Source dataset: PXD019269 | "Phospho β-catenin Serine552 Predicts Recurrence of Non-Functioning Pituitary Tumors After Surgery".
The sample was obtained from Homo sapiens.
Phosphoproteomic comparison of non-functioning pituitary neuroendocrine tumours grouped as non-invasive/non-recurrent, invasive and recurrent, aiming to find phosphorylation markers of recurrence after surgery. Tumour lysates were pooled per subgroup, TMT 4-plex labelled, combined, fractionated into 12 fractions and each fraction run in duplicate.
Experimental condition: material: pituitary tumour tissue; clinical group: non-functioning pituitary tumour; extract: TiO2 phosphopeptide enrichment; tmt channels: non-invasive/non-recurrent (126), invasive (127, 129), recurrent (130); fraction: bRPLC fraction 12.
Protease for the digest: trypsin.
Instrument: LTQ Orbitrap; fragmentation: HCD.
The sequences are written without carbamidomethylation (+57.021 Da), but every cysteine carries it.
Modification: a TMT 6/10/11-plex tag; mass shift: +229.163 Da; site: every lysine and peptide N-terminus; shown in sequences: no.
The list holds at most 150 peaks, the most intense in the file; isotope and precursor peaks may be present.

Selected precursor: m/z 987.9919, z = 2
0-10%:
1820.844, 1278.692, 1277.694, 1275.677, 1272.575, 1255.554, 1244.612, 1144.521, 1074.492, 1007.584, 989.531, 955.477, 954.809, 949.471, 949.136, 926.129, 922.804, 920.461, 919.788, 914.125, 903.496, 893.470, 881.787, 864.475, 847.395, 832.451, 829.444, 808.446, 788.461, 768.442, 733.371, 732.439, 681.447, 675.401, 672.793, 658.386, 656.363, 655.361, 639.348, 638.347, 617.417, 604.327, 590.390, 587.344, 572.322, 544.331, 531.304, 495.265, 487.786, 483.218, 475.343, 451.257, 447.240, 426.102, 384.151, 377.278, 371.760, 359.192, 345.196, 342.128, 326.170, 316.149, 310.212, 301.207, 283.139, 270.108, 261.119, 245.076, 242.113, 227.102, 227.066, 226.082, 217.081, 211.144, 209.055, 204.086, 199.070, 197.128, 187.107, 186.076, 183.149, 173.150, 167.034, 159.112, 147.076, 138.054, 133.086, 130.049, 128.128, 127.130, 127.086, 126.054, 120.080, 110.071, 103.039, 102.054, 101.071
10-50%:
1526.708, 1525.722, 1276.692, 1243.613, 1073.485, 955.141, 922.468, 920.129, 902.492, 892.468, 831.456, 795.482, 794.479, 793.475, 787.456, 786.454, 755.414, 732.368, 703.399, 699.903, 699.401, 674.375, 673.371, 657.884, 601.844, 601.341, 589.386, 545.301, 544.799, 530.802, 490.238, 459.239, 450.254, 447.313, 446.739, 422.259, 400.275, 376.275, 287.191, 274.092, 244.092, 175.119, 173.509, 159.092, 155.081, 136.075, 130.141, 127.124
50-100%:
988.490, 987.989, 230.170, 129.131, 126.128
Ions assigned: 175.119 -> y1 | 490.238 -> y3 | 732.368 -> y5 | 847.395 -> y6 | 1073.485 -> y8 | 1144.521 -> y9 | 1272.575 -> y10 | 1525.722 -> y13 | 287.191 -> b1 | 450.254 -> b2 | 604.327 -> b4 | 703.399 -> b5 | 831.456 -> b6 | 902.492 -> b7 | 1243.613 -> b10 | 1255.554 -> y10-NH3 | 422.259 -> a2 | 675.401 -> a5 | 987.989 -> precursor²⁺ | 342.128 -> internal PED | 101.071 -> Q immonium | 102.054 -> E immonium | 136.075 -> Y immonium | 159.092 -> W immonium | 230.170 -> cleaved tag | 126.128 -> reporter | 127.124 -> reporter | 127.130 -> reporter | 128.128 -> reporter | 129.131 -> reporter | 130.141 -> reporter | 451.257 -> b2 13C | 733.371 -> y5 13C | 903.496 -> b7 13C | 988.490 -> precursor²⁺ 13C | 1074.492 -> y8 13C | 1244.612 -> b10 13C
Shortlist:
  GYPGVQAPEDLEWER (prob. 0.99)
PTMs: only the fixed ones | Chemical formula: C86[13C]4H132N21[15N]O28 | Monoisotopic mass: 1973.9686 Da | Matched intensity: 45% | Cleavages seen: 10 of 14 | Protein match: Secretogranin-1 (CHGB, P05060) | Taxon: Homo sapiens | Precursor neutral mass: 1973.969 Da | Order not fixed by the main ion series: P3-G4, P8-E9, L11-E12, W13-E14